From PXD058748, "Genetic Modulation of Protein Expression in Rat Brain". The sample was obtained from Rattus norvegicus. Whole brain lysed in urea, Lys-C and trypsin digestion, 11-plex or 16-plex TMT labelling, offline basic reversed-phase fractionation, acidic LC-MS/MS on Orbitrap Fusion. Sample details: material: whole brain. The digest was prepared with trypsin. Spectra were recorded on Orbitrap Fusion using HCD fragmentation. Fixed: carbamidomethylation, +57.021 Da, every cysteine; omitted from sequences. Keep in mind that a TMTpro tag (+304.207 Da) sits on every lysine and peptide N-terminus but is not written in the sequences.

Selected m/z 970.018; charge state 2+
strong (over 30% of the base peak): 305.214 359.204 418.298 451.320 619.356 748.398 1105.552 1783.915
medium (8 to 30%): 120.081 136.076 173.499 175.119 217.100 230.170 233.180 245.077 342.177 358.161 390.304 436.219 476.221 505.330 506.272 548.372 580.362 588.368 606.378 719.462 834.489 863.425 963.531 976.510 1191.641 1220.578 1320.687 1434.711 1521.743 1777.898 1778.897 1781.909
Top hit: LSTIDELDELFPSR [high]
Theoretical neutral mass: 1938.0271 Da
Backbone bonds with an ion: 12 of 13
Protein match: SLIT and NTRK-like family, member 4 (Slitrk4, A0A8I6AET5)
Organism: Rattus norvegicus
Precursor neutral mass: 1938.021 Da
Labelled peaks: imm(F) 120.081; y(1) 175.119; int DE 245.077; intact tag 305.214; y(3)-NH3 342.177; int IDE 358.161; y(3) 359.204; a(1) 390.304; b(1) 418.298; b(2) 505.330; y(4) 506.272; b(3)-H2O 588.368; b(3) 606.378; y(5) 619.356; b(4) 719.462; y(6) 748.398; b(5) 834.489; y(7) 863.425; b(6) 963.531; y(8) 976.510; y(9) 1105.552; b(8) 1191.641; y(10) 1220.578; b(9) 1320.687; y(12) 1434.711; y(13) 1521.743